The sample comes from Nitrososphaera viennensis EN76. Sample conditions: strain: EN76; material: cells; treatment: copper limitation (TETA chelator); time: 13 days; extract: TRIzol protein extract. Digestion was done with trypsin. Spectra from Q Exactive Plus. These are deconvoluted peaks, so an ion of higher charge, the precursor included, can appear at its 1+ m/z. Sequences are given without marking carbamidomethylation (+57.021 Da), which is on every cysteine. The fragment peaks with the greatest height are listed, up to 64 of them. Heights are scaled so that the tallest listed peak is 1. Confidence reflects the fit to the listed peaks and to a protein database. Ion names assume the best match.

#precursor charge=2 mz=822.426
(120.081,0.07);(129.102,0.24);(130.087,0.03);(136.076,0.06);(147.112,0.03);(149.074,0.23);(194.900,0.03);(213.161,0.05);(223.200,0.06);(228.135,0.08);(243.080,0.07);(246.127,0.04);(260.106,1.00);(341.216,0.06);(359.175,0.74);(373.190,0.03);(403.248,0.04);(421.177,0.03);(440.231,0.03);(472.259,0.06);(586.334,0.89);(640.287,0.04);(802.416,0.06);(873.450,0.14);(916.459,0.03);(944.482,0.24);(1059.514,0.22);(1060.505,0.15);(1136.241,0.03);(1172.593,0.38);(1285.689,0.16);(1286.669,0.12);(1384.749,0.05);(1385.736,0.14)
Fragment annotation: 129.102: y1-H2O, 130.087: y1-NH3, 147.112: y1, 213.161: internal-VI, 228.135: internal-QV, 243.080: b2-NH3, 260.106: b2, 341.216: internal-QVI, 359.175: b3, 440.231: internal-PWGV, 472.259: b4, 586.334: y5, 802.416: y7, 873.450: y8, 944.482: y9, 1059.514: y10, 1172.593: y11, 1285.689: y12, 1384.749: y13
Ranked matches:
#1 MQVILDAATDPWGVK	99%
Modified residues: none
Formula: C74H118N18O22S
Theoretical neutral mass: 1642.8389 Da
Matched intensity: 81%
Backbone bonds with an ion: 9 of 14
Protein's organism: Nitrososphaera viennensis
Measured neutral mass: 1642.837 Da
Order not shown by the fragments: M1-Q2, T9-D10, P11-V14